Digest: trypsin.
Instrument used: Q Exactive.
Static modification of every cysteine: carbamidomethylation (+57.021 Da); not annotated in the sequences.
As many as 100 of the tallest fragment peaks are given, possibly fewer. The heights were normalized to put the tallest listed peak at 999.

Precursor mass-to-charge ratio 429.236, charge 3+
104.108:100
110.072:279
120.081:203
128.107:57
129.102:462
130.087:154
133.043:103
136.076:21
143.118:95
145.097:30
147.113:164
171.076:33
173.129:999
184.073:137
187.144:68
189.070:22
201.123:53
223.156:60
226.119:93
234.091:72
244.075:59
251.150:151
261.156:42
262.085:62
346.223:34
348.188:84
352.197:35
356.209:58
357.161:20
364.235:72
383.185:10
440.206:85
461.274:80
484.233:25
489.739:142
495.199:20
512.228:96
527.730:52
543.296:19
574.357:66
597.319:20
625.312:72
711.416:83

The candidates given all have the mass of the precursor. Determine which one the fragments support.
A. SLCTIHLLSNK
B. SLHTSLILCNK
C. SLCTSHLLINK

A fits best. Count the b and y ions that match: 9 for A, 4 for B and 4 for C.

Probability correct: 0.99
What each peak is:
- y1, 147.113
- y2, 261.156
- y3, 348.188
- y4, 461.274
- y5, 574.357
- y6, 711.416
- y6++, 356.209
- y9++, 543.296
- b2, 201.123
- y1-H2O, 129.102
- y1-NH3, 130.087
- a2, 173.129
- internal IH-CO, 223.156
- internal CT-CO, 234.091
- internal CT-H2O, 244.075
- internal IH, 251.150
- internal CT, 262.085
- internal TIH, 352.197
- internal IHL, 364.235
- internal CTIH, 512.228
- imm(H), 110.072
- imm(C(cam)), 133.043